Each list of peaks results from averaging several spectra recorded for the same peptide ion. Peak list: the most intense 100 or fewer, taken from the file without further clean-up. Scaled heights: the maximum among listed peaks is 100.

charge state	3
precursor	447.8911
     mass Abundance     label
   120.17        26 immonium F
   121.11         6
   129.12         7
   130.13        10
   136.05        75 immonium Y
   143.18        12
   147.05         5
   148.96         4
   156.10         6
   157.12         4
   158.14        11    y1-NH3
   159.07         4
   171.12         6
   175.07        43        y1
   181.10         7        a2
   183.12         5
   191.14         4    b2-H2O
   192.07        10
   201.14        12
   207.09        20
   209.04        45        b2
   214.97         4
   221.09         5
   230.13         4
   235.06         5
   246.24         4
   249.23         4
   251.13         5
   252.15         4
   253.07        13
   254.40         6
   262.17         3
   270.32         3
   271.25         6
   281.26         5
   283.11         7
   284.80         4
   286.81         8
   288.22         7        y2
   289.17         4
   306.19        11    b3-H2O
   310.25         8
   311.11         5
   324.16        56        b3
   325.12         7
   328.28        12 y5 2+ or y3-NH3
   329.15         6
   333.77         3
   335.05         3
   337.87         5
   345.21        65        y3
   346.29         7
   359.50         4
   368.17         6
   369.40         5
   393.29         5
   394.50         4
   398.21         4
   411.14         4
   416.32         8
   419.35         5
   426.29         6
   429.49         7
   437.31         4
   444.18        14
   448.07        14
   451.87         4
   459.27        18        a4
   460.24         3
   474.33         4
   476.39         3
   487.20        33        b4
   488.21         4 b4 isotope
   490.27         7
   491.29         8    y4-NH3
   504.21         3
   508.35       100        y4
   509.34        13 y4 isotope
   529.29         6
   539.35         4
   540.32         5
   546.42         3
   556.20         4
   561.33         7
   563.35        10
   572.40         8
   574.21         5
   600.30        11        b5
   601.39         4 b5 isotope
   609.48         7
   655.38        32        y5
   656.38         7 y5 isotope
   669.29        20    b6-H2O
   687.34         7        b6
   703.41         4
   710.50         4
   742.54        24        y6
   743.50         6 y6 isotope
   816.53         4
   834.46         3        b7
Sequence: AHDYISFYGLR
Confidence: 99%
Other candidates: none
Modified residues: none
Molecular formula: C63H88N16O17
Calculated monoisotopic mass: 1340.6513 Da
Bonds covered: 9 of 10
Stretches of unproven order: A1-H2

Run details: Sampled organism(s): Zea mays. Fragmented by HCD. Low-resolution MS/MS; allow 0.5 m/z on fragment masses.